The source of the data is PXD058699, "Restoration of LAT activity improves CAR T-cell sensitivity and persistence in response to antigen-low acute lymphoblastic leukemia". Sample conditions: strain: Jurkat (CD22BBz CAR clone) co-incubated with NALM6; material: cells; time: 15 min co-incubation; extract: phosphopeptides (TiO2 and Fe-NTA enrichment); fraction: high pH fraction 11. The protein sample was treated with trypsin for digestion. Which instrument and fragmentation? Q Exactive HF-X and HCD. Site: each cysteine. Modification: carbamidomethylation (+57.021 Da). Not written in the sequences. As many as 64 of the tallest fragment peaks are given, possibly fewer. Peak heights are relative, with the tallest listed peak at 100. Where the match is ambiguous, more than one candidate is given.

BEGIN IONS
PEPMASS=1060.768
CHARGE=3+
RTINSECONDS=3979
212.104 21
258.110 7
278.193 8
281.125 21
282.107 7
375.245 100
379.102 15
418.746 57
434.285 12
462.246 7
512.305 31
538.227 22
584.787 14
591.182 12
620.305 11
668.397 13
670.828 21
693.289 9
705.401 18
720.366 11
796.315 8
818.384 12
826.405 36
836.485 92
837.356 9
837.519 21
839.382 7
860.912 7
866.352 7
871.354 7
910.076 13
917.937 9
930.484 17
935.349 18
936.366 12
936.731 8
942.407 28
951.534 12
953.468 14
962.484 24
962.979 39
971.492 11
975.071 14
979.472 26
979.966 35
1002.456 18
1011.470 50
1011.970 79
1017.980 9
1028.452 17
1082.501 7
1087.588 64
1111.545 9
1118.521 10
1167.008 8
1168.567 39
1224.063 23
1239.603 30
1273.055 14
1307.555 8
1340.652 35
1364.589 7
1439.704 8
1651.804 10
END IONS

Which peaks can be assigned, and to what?
212.104 → int. PN
258.110 → b3
278.193 → y2
375.245 → y3
379.102 → int. PNS(ph)
418.746 → y8^2
462.246 → int. PAGVH
512.305 → y4
538.227 → b6-H3PO4
584.787 → y11^2
591.182 → int. PNS(ph)PD
620.305 → y12^2
668.397 → y6
670.828 → y13^2
720.366 → y14^2
826.405 → y16^2
836.485 → y8
860.912 → y17-H3PO4^2
917.937 → y18-H3PO4^2
975.071 → y27^3
1017.980 → y20-H3PO4^2
1082.501 → y21-H3PO4^2
1111.545 → y10
1167.008 → y22^2
1168.567 → y11
1224.063 → y24-H3PO4^2
1239.603 → y12
1273.055 → y24^2
1307.555 → y25-H3PO4^2
1340.652 → y13
1364.589 → y26-H3PO4^2
1651.804 → y16

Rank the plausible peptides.
1. AGEPNS(ph)PDAEEANS(ph)PDVTAGCDPAGVHPPR(+6), probability 0.99